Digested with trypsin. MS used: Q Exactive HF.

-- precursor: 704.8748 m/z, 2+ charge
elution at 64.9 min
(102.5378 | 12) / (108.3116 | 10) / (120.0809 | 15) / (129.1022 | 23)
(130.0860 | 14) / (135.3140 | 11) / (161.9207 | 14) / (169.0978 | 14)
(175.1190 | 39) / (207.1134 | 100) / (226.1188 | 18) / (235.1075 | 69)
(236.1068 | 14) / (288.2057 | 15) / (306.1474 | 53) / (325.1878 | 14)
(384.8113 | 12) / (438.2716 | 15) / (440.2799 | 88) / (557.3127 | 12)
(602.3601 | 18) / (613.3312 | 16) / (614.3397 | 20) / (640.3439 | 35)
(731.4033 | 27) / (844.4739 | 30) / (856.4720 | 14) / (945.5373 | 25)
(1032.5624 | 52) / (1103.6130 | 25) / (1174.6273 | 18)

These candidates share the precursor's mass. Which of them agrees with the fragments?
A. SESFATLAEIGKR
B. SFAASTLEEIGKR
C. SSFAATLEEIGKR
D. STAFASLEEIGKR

Answer: B, SFAASTLEEIGKR. Matching the b and y ions to the spectrum gives 2 for A, 10 for B, 5 for C and 4 for D.

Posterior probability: 0.99
Explained peaks: 120.0809 = imm F, 175.1190 = y1, 207.1134 = a2, 235.1075 = b2, 306.1474 = b3, 602.3601 = y5, 731.4033 = y6, 844.4739 = y7, 945.5373 = y8, 1032.5624 = y9, 1103.6130 = y10, 1174.6273 = y11